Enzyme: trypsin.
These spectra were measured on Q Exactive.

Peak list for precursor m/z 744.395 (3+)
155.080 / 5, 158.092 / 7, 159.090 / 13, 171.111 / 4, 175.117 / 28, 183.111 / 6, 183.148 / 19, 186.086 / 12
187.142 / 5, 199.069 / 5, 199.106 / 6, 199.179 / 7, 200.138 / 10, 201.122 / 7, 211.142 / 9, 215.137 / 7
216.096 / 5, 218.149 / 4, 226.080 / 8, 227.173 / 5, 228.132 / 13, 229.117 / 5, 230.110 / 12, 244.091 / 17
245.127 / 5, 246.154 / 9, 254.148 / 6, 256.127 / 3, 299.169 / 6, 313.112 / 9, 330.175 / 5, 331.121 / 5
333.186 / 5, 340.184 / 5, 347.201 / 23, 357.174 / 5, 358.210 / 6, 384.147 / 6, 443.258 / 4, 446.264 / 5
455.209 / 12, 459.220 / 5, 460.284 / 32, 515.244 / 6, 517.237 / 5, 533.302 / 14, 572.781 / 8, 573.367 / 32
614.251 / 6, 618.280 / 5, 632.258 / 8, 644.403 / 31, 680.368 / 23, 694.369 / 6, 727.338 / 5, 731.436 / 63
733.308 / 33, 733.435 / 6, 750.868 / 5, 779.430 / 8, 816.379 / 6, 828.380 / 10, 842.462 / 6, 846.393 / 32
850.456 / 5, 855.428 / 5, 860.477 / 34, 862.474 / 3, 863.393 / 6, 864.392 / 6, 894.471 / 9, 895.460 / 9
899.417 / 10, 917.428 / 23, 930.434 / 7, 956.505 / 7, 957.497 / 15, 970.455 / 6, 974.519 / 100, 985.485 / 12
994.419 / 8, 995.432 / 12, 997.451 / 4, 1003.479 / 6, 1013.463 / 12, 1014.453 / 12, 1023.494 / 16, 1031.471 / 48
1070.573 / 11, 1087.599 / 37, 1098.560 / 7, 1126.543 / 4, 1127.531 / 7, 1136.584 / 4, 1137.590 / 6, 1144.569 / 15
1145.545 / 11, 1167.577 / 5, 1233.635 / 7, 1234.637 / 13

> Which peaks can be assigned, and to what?
y1	175.117
y2	246.154
y3	347.201
y4	460.284
y5	573.367
y6	644.403
y7	731.436
y8	860.477
y9	974.519
y10	1087.599
b2	199.106
b3	256.127
b7	618.280
b8	733.308
b9	846.393
b10	917.428
b11	1031.471
y1-NH3	158.092
y3-NH3	330.175
y4-NH3	443.258
y8-H2O	842.462
y9-H2O	956.505
y9-NH3	957.497
y10-NH3	1070.573
b9-H2O	828.380
b10-H2O	899.417
b11-H2O	1013.463
b11-NH3	1014.453
b12-H2O	1126.543
b12-NH3	1127.531
a2	171.111
a3	228.132
a11	1003.479
PG internal	155.080
AN internal	186.086
LT-CO internal	187.142
LL-CO internal	199.179
DL-CO internal	201.122
LT internal	215.137
SGA internal	216.096
NE-H2O internal	226.080
LL internal	227.173
DL internal	229.117
NE internal	244.091
LAN internal	299.169
NES-H2O internal	313.112
NES internal	331.121
LNE internal	357.174
PGFSGA internal	517.237

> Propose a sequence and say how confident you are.
  TPGFSGADLANLLNESAILTAR - 99%